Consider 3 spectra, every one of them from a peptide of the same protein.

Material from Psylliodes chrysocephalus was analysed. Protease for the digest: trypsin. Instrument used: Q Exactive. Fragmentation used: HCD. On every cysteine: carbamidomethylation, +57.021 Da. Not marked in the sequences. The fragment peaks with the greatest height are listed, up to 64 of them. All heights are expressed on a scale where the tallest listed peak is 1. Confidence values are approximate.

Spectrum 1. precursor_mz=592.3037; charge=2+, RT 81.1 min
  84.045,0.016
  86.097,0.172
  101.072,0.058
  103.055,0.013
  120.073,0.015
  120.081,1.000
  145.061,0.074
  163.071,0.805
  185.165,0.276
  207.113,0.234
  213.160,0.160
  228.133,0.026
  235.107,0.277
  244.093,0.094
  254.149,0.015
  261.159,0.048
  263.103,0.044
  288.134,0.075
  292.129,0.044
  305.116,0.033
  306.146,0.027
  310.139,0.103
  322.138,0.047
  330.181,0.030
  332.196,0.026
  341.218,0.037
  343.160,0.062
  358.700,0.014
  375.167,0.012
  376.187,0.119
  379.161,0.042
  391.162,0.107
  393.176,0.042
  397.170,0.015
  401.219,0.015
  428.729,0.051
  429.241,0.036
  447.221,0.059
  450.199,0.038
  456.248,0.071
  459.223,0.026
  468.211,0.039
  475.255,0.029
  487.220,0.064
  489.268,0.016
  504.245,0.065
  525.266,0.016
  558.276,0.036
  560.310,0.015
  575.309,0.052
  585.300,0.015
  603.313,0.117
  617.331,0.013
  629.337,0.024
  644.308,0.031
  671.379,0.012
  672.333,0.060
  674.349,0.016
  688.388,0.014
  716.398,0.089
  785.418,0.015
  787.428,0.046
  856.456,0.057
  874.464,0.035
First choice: LVQDFLASFSG, 99%
Peak annotations:
84.045 imm Q-NH3
86.097 imm L/I
101.072 imm Q
120.081 imm F
145.061 y2-H2O+
163.071 y2+
185.165 a2+
207.113 int(SF-CO)
213.160 b2+
228.133 int(VQ)
235.107 int(SF)
244.093 int(QD)
261.159 int(FL)
263.103 int(DF)
288.134 int(ASF-H2O)
292.129 y3-H2O+
306.146 int(ASF)
310.139 y3+
322.138 int(SFS)
332.196 int(FLA)
341.218 b3+
343.160 int(VQD)
376.187 int(DFL)
379.161 y4-H2O+
391.162 int(QDF)
393.176 int(ASFS)
397.170 y4+
447.221 int(DFLA)
450.199 y5-H2O+
456.248 b4+
468.211 y5+
504.245 int(QDFL)
585.300 b5-H2O+
603.313 b5+
716.398 b6+
787.428 b7+
856.456 b8-H2O+
874.464 b8+

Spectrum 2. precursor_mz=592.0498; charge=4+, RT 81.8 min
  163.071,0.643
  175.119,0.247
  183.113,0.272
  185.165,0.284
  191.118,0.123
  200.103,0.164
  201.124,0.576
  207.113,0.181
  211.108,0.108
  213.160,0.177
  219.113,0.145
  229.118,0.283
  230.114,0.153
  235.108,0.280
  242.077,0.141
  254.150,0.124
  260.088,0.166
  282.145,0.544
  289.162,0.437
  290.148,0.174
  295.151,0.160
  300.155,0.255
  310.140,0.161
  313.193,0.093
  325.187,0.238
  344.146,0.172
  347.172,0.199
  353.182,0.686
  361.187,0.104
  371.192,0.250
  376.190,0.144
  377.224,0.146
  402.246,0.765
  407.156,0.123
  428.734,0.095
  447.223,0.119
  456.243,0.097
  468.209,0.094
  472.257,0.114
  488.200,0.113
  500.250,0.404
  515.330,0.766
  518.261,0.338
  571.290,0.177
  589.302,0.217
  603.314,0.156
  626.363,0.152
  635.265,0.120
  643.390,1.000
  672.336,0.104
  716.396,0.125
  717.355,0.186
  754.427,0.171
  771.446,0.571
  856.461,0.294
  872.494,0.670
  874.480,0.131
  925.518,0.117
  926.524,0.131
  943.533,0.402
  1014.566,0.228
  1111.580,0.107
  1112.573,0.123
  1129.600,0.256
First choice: EVAAFAQFGSDLDAATQQLLNR, 99%
Peak annotations:
175.119 y1+
191.118 int(AF-CO)
200.103 int(AQ)
201.124 a2+
211.108 b2-H2O+
219.113 int(AF)
229.118 b2+
230.114 int(TQ)
242.077 int(GSD-H2O)
260.088 int(GSD)
282.145 b3-H2O+
289.162 y2+
290.148 int(AAF)
300.155 b3+
344.146 int(DLD)
347.172 int(FAQ)
353.182 b4-H2O+
361.187 int(AAFA)
371.192 b4+
402.246 y3+
407.156 int(FGSD)
500.250 b5-H2O+
515.330 y4+
518.261 b5+
571.290 b6-H2O+
589.302 b6+
626.363 y5-NH3+
643.390 y5+
717.355 b7+
754.427 y6-NH3+
771.446 y6+
872.494 y7+
925.518 y8-H2O+
926.524 y8-H2O+ M+1
943.533 y8+
1014.566 y9+
1111.580 y10-H2O+
1112.573 y10-NH3+
1129.600 y10+
Another precursor seems to contribute: LVQDFLASFSG, charge 2, m/z 592.30; its peaks: y2+ 163.071, b2+ 213.160, y3+ 310.140, b4+ 456.243, y5+ 468.209, b5+ 603.314, b6+ 716.396

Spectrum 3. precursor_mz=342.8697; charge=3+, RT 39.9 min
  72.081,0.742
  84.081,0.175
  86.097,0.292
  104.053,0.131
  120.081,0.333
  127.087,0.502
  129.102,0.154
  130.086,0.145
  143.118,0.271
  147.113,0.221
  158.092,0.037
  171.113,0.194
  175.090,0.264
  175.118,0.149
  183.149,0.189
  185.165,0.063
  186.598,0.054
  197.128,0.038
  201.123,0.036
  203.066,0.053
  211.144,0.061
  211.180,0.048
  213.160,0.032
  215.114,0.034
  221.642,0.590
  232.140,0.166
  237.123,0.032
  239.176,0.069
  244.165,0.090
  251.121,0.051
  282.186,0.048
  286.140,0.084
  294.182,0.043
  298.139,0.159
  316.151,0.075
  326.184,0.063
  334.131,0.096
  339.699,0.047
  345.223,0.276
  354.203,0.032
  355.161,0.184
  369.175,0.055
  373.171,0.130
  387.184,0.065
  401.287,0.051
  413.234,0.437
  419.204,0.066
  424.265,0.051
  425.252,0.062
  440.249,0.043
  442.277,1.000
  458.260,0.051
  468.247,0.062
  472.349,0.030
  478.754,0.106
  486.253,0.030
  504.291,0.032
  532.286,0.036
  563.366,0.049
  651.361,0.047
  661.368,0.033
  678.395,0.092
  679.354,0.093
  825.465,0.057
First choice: AVDSLVPIGR, 99%
Peak annotations:
72.081 imm V
86.097 imm L/I
143.118 a2+
158.092 y1-NH3+
171.113 b2+
175.118 y1+
183.149 int(PI-CO)
185.165 int(LV-CO)
197.128 int(VP)
201.123 int(SL)
203.066 int(DS)
211.144 int(PI)
213.160 int(LV)
215.114 y2-NH3+
221.642 y4++
232.140 y2+
286.140 b3+
298.139 int(DSL-H2O)
316.151 int(DSL)
345.223 y3+
355.161 b4-H2O+
373.171 b4+
424.265 y4-H2O+
425.252 y4-NH3+
442.277 y4+
458.260 a5+
468.247 b5-H2O+
486.253 b5+

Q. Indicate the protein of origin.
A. ATP synthase subunit alpha (PSYICH_LOCUS15136, A0A9P0DC57).

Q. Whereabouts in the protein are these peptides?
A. AVDSLVPIGR (193-202), EVAAFAQFGSDLDAATQQLLNR (440-461), LVQDFLASFSG (541-551).

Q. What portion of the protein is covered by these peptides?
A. 43 of 551 residues covered (8%).